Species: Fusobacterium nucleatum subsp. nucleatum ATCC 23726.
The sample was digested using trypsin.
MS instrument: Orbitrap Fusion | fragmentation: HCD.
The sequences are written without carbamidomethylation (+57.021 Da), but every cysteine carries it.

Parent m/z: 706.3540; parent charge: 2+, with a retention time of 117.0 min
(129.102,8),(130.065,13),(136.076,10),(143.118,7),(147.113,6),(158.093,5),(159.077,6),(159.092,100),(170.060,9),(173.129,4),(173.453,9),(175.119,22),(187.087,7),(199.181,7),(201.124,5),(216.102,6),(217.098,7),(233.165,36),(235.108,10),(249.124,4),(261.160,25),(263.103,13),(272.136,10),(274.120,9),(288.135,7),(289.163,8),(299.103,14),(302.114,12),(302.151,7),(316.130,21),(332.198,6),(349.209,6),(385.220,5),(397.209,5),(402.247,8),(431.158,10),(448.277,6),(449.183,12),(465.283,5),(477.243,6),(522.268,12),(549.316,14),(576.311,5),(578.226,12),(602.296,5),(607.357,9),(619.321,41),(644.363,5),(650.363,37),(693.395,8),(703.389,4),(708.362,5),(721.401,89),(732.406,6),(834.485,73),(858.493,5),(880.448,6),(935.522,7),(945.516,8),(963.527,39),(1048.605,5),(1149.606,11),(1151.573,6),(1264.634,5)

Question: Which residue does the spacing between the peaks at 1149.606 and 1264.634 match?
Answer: Subtraction gives 115.028, which matches the residue mass of aspartate (D) (115.027).

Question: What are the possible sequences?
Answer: FDWEIATFINR, probability 99%

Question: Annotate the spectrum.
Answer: 158.09 y1-NH3; 159.09 Imm-W; 175.12 y1; 233.17 internal FI-CO; 235.11 a2; 249.12 internal TF; 261.16 internal FI; 263.10 b2; 272.14 y2-NH3; 274.12 internal DW-CO; 288.14 internal WE-CO; 289.16 y2; 302.11 internal DW; 316.13 internal WE; 385.22 y3-NH3; 402.25 y3; 431.16 internal DWE; 449.18 b3; 549.32 y4; 578.23 b4; 650.36 y5; 703.39 y6-H2O; 721.40 y6; 834.49 y7; 945.52 y8-H2O; 963.53 y8; 1149.61 y9; 1264.63 y10
Probably mixed in: ILTHLDIELKPLGEGTMLLIPPSYR (4+, m/z 705.65): 465.28 b4; 522.27 y4; 619.32 y5; 693.40 b6; 732.41 y6; 935.52 b8; 1048.61 b9